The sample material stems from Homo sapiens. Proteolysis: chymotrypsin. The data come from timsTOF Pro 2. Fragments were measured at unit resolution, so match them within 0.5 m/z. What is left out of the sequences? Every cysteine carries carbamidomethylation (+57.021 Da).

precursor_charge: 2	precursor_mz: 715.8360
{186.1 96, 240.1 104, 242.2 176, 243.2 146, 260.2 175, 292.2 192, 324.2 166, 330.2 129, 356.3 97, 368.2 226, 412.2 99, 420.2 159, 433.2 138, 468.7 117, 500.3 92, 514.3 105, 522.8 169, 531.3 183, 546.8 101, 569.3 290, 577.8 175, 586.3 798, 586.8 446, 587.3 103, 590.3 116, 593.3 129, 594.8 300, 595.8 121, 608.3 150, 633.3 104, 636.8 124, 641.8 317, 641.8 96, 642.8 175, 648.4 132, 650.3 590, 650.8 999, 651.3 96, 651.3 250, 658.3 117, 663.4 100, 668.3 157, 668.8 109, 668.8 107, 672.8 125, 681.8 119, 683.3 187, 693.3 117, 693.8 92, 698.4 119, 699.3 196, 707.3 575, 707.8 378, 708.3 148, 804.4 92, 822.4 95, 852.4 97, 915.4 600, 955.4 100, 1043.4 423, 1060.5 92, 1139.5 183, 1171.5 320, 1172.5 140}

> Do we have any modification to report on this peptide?
Nope.

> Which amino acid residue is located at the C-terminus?
Leucine or isoleucine, written L/I.

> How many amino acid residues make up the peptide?
Number of residues: 11.

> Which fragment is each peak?
242.2 (y2-H2O+); 260.2 (y2+); 292.2 (b2+); 420.2 (b3+); 586.3 (b9++); 650.3 (b10++); 658.3 (b5+); 915.4 (b7+); 1043.4 (b8+); 1139.5 (y9+); 1171.5 (b9+); 1172.5 (b9+ isotope)

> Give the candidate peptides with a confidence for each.
YQQTHEQQQQL (near certain)

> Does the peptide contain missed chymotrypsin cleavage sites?
1; cleavage was missed after Y1.

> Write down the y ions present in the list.
y2 and y9.

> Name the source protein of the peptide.
Microtubule-associated protein 1A (MAP1A, P78559), residues 2768 to 2778.